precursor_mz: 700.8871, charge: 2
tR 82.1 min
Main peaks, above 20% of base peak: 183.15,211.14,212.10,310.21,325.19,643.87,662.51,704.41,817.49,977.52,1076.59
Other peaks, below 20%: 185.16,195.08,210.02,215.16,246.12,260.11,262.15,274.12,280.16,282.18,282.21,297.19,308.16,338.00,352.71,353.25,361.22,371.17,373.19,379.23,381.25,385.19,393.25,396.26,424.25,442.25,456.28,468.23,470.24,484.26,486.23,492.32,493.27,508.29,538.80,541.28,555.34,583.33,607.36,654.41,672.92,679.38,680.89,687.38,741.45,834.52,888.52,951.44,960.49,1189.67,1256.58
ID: (+43.01)-APLVC(+57.02)LPVFVSR
How sure: very high, 99%
Modifications: carbamylation on the N-terminus and carbamidomethylation on C5 | Explained intensity: 78% | Bonds covered: 10 of 11 | From protein: Ester hydrolase C11orf54 (C11orf54, Q9H0W9) | Residues: 245-256 | Taxon: Homo sapiens | Measured neutral mass: 1399.760 Da
Matched peaks: y2 (262.15); y3 (361.22); y4 (508.29); y5 (607.36); y6 (704.41); y6^2+ (352.71); y7 (817.49); y8 (977.52); y9 (1076.59); y9^2+ (538.80); y10 (1189.67); y11^2+ (643.87); b2 (212.10); b3 (325.19); b4 (424.25); y6-NH3 (687.38); y8-NH3 (960.49); a3 (297.19); a4 (396.26); int(PL-CO) (183.15); int(PL) (211.14); int(C(+57.02)L-CO) (246.12); int(VC(+57.02)) (260.11); int(C(+57.02)L) (274.12); int(PLV) (310.21); int(C(+57.02)LP) (371.17); int(LVC(+57.02)) (373.19); int(PLVC(+57.02)) (470.24); int(PLVC(+57.02)L) (583.33)

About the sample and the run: The analysed material came from Homo sapiens. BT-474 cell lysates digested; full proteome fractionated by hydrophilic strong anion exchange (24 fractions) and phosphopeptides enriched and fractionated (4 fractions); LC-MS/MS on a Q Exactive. Digested with trypsin. Peptides were fragmented with HCD.